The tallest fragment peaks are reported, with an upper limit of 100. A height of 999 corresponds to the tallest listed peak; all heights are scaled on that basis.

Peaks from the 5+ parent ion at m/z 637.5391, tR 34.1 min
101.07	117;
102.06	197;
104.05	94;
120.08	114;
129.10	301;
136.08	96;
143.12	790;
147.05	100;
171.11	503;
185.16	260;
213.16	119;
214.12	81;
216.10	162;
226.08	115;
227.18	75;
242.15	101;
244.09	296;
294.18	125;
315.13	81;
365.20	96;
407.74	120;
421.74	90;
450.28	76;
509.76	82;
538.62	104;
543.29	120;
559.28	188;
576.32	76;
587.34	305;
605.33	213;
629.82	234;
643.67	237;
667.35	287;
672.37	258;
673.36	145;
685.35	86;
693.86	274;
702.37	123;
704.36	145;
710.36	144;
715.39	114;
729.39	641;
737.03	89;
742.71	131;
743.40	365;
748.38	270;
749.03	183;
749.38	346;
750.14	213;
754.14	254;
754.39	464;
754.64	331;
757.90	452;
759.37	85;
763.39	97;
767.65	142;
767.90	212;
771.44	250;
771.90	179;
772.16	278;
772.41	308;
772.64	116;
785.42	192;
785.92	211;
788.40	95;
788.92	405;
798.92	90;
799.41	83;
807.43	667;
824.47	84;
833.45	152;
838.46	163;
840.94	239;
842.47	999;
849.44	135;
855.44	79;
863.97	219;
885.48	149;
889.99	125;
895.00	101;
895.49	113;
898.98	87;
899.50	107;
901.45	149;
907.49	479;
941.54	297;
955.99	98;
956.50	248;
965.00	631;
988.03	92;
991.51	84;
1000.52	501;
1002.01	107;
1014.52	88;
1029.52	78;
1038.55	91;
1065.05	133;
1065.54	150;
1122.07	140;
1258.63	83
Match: VASSRLDIVNEADSLVQKTQQQADHFRK (99%)
Elemental formula: C135H223N43O46 | Monoisotopic mass: 3182.6432 Da | Cleavages seen: 17 of 27 | Species: Akkermansia muciniphila | Order not fixed by the main ion series: V1-A2, S3-D7, T19-Q20, Q21-A23, F26-K28
Peaks accounted for:
imm Q 101.07
imm E 102.06
imm F 120.08
y1-H2O 129.10
a2 143.12
b2 171.11
int IV-CO 185.16
int IV 213.16
int VN 214.12
int NE-CO 216.10
int NE-H2O 226.08
int NE 244.09
y4++ 294.18
int NEA 315.13
b7++ 365.20
b8++ 421.74
y3 450.28
y13+++ 538.62
y14+++ 576.32
y4 587.34
y15+++ 605.33
y10++ 629.82
y16+++ 643.67
y17+++ 667.35
y5-NH3 685.35
y11++ 693.86
y5 702.37
y18+++ 710.36
b7 729.39
y19+++ 748.38
y12-NH3++ 749.38
y12++ 757.90
y13-NH3++ 798.92
y13++ 807.43
b8-H2O 824.47
b8 842.47
y14++ 863.97
y15++ 907.49
b9 941.54
y16-H2O++ 955.99
y16++ 965.00
y17++ 1000.52
y8 1029.52
b10-NH3 1038.55
y18++ 1065.05
y19++ 1122.07
y10 1258.63

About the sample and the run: Origin (species): Akkermansia muciniphila ATCC BAA-835. Sample conditions: strain: MucT (ATCC BAA-835); material: cells; medium: basal medium; treatment: vehicle control; time: 12 h. Proteins were cut into peptides with trypsin. How were the spectra acquired? On Orbitrap Exploris 480, using HCD.